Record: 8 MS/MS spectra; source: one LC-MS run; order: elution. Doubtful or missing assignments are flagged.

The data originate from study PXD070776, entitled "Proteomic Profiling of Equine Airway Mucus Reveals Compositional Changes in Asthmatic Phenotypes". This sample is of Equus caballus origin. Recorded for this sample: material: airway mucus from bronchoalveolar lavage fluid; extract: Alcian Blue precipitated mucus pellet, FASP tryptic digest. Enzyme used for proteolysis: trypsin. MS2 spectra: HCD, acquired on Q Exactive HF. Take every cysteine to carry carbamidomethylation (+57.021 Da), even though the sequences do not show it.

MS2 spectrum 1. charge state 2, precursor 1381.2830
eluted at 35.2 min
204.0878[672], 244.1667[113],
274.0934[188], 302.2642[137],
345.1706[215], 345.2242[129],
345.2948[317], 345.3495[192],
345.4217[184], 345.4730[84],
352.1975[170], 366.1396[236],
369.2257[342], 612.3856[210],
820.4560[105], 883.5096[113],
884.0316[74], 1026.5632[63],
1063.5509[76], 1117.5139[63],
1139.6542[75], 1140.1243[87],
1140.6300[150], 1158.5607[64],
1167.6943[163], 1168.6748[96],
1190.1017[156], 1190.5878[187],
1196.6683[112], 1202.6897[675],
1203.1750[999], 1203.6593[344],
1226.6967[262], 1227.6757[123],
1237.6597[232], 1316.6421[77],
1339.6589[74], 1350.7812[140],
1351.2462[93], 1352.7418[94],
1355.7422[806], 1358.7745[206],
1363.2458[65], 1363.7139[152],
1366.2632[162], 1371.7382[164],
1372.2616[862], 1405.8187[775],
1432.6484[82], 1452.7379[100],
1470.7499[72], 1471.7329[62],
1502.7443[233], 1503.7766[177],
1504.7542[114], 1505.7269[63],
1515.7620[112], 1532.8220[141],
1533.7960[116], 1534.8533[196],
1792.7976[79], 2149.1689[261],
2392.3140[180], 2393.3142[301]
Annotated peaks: 369.2257 y3 +PPR, 1139.6542 y10, 1226.6967 y11 +S, 1355.7422 y12 +E, 1470.7499 y13 +D, 1026.5632 y18++, 2149.1689 y19 +P, 1202.6897 y21++ +VR, 612.3856 b5, 1405.8187 b12, 1534.8533 b13 +E, 1140.1243 b20++, 2392.3140 b21 +I, 1196.6683 b21++, 352.1975 y3-NH3, 1452.7379 y13-H2O, 820.4560 b7-NH3, 1372.2616 parent-NH3++, 1140.6300 b20++ iso1, 2393.3142 b21 iso1
Plausible peptides: {"KVEVRPQVLIQDESPNVTVFIPPR as its M+1 isotope": "fairly high, 90%"}

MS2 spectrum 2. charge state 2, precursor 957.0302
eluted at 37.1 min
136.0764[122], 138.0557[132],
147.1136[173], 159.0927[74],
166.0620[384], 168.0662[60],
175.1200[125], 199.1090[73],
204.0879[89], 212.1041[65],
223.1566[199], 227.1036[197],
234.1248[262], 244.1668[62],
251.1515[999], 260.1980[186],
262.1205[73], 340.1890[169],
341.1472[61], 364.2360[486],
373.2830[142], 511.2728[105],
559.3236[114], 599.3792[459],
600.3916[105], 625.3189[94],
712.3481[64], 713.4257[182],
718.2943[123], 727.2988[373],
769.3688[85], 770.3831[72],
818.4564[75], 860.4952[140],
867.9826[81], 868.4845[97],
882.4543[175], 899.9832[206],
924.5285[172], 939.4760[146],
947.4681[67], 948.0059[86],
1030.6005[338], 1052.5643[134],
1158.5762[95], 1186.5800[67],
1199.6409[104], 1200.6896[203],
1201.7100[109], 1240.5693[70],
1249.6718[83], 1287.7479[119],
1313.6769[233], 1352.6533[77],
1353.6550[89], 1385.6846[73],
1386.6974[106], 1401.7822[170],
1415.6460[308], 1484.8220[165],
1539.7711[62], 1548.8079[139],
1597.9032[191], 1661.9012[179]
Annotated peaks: 147.1136 y1 +K, 260.1980 y2 +L, 373.2830 y3 +L, 599.3792 y5 +PE, 713.4257 y6 +N, 860.4952 y7 +F, 1030.6005 y9 +GL, 1287.7479 y12 +SGI, 1401.7822 y13 +N, 1548.8079 y14 +M(+15.99), 1661.9012 y15 +L, 899.9832 y16++ +H, 251.1515 b2 +IH, 364.2360 b3 +L, 511.2728 b4 +M(+15.99), 625.3189 b5 +N, 712.3481 b6 +S, 769.3688 b7 +G, 882.4543 b8 +I, 939.4760 b9 +G, 1052.5643 b10 +L, 1199.6409 b11 +F, 1313.6769 b12 +N, 1539.7711 b14 +PE, 770.3831 b14++, 1484.8220 y14-CH4SO, 1597.9032 y15-CH4SO, 867.9826 y16-CH4SO++, 818.4564 b8-CH4SO, 1249.6718 b12-CH4SO, 223.1566 a2, 924.5285 parent-CH4SO++, 948.0059 parent-NH3++, 199.1090 int PE-CO, 212.1041 int NP, 227.1036 int PE, 234.1248 int FN-CO, 262.1205 int FN, 340.1890 int PEL, 341.1472 int NPE, 868.4845 y16-CH4SO++ iso1
Plausible peptides: {"IHLM(+15.99)NSGIGLFNPELLK as its M+1 isotope": "high, 99%"}

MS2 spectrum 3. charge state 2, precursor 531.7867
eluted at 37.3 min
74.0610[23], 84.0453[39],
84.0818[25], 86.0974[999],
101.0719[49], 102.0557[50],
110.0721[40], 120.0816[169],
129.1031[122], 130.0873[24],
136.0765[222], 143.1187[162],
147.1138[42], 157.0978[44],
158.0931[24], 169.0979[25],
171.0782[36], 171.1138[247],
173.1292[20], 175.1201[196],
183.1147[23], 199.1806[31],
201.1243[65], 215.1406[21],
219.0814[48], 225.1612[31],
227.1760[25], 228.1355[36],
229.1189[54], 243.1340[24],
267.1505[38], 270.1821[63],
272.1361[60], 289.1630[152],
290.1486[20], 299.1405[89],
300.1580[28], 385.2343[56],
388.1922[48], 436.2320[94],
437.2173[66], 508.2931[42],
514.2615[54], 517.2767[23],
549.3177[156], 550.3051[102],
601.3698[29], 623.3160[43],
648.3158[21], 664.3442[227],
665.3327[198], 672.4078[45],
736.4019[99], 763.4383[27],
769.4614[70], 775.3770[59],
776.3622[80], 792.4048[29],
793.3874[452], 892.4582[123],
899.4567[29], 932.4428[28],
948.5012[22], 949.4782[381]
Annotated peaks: 175.1201 y1 +R, 289.1630 y2 +N, 436.2320 y3 +F, 549.3177 y4 +L, 664.3442 y5 +D, 793.3874 y6 +Q(+0.98), 892.4582 y7 +V, 949.4782 y8 +G, 171.1138 b2 +LG, 270.1821 b3 +V, 158.0931 y1-NH3, 272.1361 y2-NH3, 775.3770 y6-H2O, 776.3622 y6-NH3, 388.1922 y6-H2O++, 932.4428 y8-NH3, 143.1187 a2, 129.1031 int GV-CO, 157.0978 int GV, 201.1243 int VQ(+0.98)-CO, 229.1189 int VQ(+0.98), 86.0974 immonium L/I, 120.0816 immonium F
Plausible peptides: {"LGVQ(+0.98)DLFNR": "fairly high, 85%", "LGVQDLFN(+0.98)R": "very low, 5%"}
The site of the modification is ambiguous.

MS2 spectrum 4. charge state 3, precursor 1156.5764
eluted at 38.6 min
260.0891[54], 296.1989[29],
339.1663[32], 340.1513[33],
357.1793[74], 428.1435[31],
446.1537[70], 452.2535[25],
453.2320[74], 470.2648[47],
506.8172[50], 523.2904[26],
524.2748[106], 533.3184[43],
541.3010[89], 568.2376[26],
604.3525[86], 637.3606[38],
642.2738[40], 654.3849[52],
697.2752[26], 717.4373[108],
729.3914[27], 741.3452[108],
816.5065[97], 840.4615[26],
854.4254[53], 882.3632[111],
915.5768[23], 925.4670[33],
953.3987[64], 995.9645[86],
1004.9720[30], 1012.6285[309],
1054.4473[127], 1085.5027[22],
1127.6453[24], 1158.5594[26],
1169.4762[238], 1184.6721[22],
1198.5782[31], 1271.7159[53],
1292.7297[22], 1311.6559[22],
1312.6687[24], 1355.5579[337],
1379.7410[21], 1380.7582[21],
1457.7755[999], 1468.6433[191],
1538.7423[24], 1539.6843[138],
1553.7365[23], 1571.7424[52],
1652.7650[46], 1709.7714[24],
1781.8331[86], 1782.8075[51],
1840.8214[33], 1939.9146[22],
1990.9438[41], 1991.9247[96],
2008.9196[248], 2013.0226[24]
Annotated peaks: nothing assigned
Plausible peptides: unidentified

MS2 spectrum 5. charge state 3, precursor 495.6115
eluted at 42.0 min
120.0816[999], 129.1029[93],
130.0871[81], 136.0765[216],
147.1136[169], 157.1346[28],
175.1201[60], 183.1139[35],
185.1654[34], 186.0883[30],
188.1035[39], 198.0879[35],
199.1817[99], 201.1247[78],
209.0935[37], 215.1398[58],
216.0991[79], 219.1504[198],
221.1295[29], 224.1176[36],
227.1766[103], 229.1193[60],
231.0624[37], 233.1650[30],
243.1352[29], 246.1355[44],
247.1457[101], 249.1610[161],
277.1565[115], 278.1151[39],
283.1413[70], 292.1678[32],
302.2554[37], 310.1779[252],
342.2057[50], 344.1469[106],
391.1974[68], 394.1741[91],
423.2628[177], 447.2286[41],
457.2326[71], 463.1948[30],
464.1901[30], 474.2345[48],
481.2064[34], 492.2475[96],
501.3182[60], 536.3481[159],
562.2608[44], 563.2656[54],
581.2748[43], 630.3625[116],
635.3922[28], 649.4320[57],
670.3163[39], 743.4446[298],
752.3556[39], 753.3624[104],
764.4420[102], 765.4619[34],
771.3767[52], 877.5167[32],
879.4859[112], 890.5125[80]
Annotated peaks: 147.1136 y1 +K, 310.1779 y2 +Y, 423.2628 y3 +L, 536.3481 y4 +L, 649.4320 y5 +L, 879.4859 y7 +DD, 277.1565 b2 +LY, 391.1974 b3 +N, 492.2475 b4 +T, 129.1029 y1-H2O, 130.0871 y1-NH3, 292.1678 y2-H2O, 474.2345 b4-H2O, 249.1610 a2, 342.2057 int DLL, 344.1469 int LDD, 457.2326 int LDDL, 136.0765 immonium Y
Plausible peptides: {"LYNTLDDLLLYK as its M+1 isotope": "high, 99%"}

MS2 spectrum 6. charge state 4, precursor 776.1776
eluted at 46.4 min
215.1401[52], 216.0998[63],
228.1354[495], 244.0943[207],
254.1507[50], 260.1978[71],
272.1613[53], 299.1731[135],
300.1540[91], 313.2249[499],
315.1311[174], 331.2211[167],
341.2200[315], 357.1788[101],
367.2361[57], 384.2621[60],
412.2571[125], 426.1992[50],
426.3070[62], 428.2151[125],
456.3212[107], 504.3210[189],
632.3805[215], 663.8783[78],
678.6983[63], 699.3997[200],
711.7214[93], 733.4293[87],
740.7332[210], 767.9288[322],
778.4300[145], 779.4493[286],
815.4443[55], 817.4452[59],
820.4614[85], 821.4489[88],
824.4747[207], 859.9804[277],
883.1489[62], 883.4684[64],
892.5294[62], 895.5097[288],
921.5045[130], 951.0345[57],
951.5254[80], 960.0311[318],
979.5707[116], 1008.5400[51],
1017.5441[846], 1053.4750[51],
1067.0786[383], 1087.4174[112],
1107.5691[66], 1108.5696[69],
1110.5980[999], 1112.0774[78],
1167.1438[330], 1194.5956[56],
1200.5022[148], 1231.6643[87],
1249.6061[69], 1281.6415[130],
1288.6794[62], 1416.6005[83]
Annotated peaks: 331.2211 y2 +RR, 663.8783 y12++, 699.3997 y13++ +A, 767.9288 y14++ +H, 824.4747 y15++ +L, 895.5097 y17++ +AA, 960.0311 y18++ +E, 1017.5441 y19++ +D, 678.6983 y19+++, 1067.0786 y20++ +V, 711.7214 y20+++, 1110.5980 y21++ +S, 740.7332 y21+++, 1167.1438 y22++ +L, 778.4300 y22+++, 1231.6643 y23++ +E, 821.4489 y23+++, 1288.6794 y24++ +N, 228.1354 b3 +IGG, 341.2200 b4 +I, 951.0345 y18-H2O++, 1008.5400 y19-H2O++, 951.5254 b10-NH3, 313.2249 a4, 216.0998 int NE-CO, 244.0943 int NE, 299.1731 int LAN, 315.1311 int ANE, 357.1788 int NEL, 412.2571 int ILAN, 428.2151 int LANE
Plausible peptides: {"IGGILANELSVDEAALHAAVIAINEAVDRR as its M+1 isotope": "fairly high, 90%", "IGGILAN(+0.98)ELSVDEAALHAAVIAINEAVDRR": "very low, 5%"}
The 1 Da shift has two readings: isotope or deamidation.

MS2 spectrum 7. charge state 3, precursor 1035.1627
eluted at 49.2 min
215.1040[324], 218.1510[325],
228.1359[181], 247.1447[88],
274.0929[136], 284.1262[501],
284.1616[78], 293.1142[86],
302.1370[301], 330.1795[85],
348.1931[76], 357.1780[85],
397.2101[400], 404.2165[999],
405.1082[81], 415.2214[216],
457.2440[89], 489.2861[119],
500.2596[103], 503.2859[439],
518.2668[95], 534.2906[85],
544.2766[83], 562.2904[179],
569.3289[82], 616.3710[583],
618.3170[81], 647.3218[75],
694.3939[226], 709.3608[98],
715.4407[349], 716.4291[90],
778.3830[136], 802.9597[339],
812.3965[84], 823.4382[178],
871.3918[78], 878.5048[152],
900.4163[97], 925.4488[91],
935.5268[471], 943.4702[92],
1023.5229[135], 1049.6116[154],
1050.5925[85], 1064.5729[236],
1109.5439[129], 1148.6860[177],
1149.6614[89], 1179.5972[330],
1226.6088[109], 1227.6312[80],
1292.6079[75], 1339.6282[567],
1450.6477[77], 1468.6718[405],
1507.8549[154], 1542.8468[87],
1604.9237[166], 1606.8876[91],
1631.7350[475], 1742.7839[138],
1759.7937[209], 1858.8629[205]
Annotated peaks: 218.1510 y2 +AK, 404.2165 y4 +GE, 503.2859 y5 +V, 616.3710 y6 +L, 715.4407 y7 +V, 878.5048 y8 +Y, 935.5268 y9 +G, 1064.5729 y10 +E, 1179.5972 y11 +D, 1339.6282 y12 +C, 1468.6718 y13 +E, 1631.7350 y14 +Y, 1759.7937 y15 +Q, 1858.8629 y16 +V, 215.1040 b2 +DV, 302.1370 b3 +S, 415.2214 b4 +L, 562.2904 b5 +F, 709.3608 b6 +F, 943.4702 b8 +SF, 1742.7839 y15-NH3, 871.3918 y15-H2O++, 284.1262 b3-H2O, 397.2101 b4-H2O, 544.2766 b5-H2O, 778.3830 b7-H2O, 925.4488 b8-H2O, 1226.6088 b11-H2O, 228.1359 int VQ, 293.1142 int YE, 348.1931 int SLF, 357.1780 int VGEA, 405.1082 int ECD
Plausible peptides: {"DVSLFFSFTTVVQYECDEGYVLVGEAK as its M+1 isotope": "high, 99%"}

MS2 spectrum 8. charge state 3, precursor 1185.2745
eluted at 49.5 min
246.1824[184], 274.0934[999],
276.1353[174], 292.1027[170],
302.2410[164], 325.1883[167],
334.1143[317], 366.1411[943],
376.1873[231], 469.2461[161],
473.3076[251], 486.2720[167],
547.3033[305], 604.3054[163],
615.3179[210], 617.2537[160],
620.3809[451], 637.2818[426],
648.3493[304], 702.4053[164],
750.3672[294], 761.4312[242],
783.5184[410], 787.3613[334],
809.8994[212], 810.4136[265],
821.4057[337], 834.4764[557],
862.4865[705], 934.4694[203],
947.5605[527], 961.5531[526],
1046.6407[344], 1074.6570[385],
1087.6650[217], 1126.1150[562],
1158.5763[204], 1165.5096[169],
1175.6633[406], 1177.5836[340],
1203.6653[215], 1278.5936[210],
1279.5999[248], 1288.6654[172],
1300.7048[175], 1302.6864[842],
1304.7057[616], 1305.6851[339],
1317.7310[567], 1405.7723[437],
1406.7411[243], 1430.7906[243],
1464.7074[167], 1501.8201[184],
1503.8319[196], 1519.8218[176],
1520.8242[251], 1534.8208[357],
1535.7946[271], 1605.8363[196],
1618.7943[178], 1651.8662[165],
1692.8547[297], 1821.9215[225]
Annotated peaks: 246.1824 y2 +VK, 473.3076 y4 +QV, 620.3809 y5 +F, 834.4764 y7 +DV, 947.5605 y8 +I, 1046.6407 y9 +V, 1175.6633 y10 +E, 1304.7057 y11 +E, 1405.7723 y12 +T, 1534.8208 y13 +E, 1605.8363 y14 +A, 1692.8547 y15 +S, 1821.9215 y16 +E, 617.2537 b6, 787.3613 b8 +GI, 1165.5096 b11 +FCA, 1278.5936 b12 +L, 1618.7943 b15 +LNL, 702.4053 y6-NH3, 1279.5999 b12 iso1
Plausible peptides: {"DGSQQTGIFCALLNLLESAETEEVIDVFQVVK as its M+1 isotope": "high, 99%"}